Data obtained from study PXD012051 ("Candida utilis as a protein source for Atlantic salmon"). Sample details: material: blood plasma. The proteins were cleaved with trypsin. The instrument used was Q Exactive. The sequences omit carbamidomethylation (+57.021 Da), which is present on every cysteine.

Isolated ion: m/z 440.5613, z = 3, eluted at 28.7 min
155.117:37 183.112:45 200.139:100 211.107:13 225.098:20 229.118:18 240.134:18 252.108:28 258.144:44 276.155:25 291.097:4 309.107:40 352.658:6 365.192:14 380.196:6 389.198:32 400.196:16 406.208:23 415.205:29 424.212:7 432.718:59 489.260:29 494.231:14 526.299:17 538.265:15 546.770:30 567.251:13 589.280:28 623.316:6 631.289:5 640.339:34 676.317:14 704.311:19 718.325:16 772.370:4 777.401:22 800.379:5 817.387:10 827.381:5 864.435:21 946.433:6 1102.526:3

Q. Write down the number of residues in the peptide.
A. Residues: 11.

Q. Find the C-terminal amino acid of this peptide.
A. It is lysine (K).

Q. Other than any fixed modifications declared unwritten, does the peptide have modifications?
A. No.

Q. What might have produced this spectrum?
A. NLDLSHNHLEK (99%)

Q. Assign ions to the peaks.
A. a(2)+ (200.139), b(2)-NH3+ (211.107), int(SH) (225.098), int(LD) (229.118), int(HN) (252.108), y(2)-H2O+ (258.144), y(2)+ (276.155), int(NHL) (365.192), y(6)-H2O++ (380.196), y(6)++ (389.198), y(7)-NH3++ (424.212), y(7)++ (432.718), y(8)++ (489.260), int(NHLE) (494.231), y(4)+ (526.299), y(9)-NH3++ (538.265), y(9)++ (546.770), y(5)-NH3+ (623.316), y(5)+ (640.339), y(6)+ (777.401), y(7)+ (864.435)

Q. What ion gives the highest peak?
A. The m/z 200.139 peak is a(2)+, meaning the first 2 residues (NL), charge 1+, minus CO.

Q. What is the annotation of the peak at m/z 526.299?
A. What appears at m/z 526.299 is y(4)+, namely the last 4 residues (HLEK), charge 1+.

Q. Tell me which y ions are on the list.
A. y2, y4, y5, y6, y7, y8 and y9.

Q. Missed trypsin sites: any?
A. No site was missed.